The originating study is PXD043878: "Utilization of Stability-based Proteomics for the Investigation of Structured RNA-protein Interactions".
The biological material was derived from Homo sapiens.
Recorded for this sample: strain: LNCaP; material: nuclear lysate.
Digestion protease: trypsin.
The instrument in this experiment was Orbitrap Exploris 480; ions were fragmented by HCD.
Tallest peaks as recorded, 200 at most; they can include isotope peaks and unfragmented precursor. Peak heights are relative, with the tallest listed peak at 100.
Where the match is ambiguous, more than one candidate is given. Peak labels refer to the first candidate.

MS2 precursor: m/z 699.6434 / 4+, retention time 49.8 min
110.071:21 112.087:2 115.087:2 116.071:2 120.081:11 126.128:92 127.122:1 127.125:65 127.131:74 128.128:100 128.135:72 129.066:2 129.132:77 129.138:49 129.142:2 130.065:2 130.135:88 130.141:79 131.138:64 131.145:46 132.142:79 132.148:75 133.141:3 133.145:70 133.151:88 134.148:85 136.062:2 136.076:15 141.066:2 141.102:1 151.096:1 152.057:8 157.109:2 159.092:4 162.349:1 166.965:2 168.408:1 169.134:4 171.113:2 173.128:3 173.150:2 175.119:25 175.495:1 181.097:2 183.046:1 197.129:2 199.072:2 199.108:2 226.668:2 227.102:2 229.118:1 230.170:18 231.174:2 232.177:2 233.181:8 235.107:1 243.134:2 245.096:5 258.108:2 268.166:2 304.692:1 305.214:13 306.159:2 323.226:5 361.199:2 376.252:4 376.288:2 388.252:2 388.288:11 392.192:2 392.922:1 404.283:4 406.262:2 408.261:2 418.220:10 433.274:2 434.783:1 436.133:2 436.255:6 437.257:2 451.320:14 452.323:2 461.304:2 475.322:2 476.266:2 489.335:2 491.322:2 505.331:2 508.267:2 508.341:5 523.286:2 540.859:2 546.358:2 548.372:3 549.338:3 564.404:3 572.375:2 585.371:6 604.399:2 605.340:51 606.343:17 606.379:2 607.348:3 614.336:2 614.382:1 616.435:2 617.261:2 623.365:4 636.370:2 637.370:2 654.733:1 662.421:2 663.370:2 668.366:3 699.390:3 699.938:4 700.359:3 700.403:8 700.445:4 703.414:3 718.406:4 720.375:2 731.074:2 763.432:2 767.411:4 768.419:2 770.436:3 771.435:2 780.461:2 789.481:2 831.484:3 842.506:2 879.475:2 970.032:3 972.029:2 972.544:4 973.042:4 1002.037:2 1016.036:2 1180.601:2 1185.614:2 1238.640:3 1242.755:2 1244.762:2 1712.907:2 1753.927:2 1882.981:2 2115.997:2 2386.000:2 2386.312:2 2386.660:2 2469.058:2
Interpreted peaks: 175.119 [y1], 605.340 [y5], 720.375 [y6], 436.255 [b1], 434.783 [b2^2+], 491.322 [b3^2+], 540.859 [b4^2+], 606.379 [b5^2+], 731.074 [b11^3+], 763.432 [b12^3+], 157.109 [y1-H2O], 392.192 [y3-NH3], 408.261 [a1], 268.166 [int(PVA)], 112.087 [immonium R-NH3], 136.076 [immonium Y], 305.214 [intact tag], 126.128 [reporter], 127.122 [reporter], 127.125 [reporter], 127.131 [reporter], 128.128 [reporter], 128.135 [reporter], 129.132 [reporter], 129.138 [reporter], 129.142 [reporter], 130.135 [reporter], 130.141 [reporter], 131.138 [reporter], 131.145 [reporter], 132.142 [reporter], 132.148 [reporter], 133.141 [reporter], 133.145 [reporter], 133.151 [reporter], 134.148 [reporter], 437.257 [b1 isotope], 606.343 [y5 isotope], 607.348 [y5 2nd isotope]
Rank 1: (+304.21)-MK(+304.21)LVMEDGK(+304.21)MDPVAYR
Chance of being right: 0.98
Formula: C105[13C]21H210N24[15N]6O33S3; Error: +2.8 ppm; Bonds covered: 9 of 15; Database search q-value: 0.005; Organism: Homo sapiens; Observed mass: 2794.544 Da; Order taken from the database: E6-M10, V13-Y15